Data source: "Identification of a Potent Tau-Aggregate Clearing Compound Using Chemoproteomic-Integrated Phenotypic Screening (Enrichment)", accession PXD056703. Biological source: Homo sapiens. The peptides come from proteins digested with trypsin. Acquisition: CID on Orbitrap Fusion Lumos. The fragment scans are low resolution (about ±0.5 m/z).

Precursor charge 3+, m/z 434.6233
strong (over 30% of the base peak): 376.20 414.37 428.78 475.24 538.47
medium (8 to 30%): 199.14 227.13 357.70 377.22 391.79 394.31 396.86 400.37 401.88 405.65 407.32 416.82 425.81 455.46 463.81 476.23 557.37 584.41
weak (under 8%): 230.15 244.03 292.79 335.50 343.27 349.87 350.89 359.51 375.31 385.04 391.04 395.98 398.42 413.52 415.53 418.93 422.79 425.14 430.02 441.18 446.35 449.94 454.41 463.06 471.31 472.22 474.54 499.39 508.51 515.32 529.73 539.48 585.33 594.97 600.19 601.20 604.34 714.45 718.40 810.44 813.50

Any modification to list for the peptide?
Yes, the peptide bears a TMT 6/10/11-plex tag on K3 and a TMT 6/10/11-plex tag on K7.

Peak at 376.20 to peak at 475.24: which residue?
Subtraction gives 99.04, which matches the residue mass of valine (V) (99.07).

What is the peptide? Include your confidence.
IIK(tmt)NEVK(tmt)
Match confidence: 0.99
Alternatives: none

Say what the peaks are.
- 376.20: y1 +K(tmt)
- 475.24: y2 +V
- 604.34: y3 +E
- 718.40: y4 +N
- 538.47: y5^2 +K(tmt)
- 594.97: y6^2 +I
- 227.13: b2 +II
- 584.41: b3 +K(tmt)
- 414.37: b5^2 +NE
- 463.81: b6^2 +V
- 199.14: a2
- 405.65: b5-NH3^2 or b5-H2O^2
- 428.78: precursor-H2O^3
- 377.22: y1+i
- 476.23: y2+i
- 585.33: b3+i

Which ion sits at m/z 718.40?
Peak m/z 718.40 -> y4: the last 4 residues (NEVK), charge 1+.

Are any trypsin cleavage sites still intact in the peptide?
n = 1; after K3.

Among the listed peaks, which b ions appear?
b2, b3, b5 and b6.

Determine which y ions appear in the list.
y1, y2, y3, y4, y5 and y6.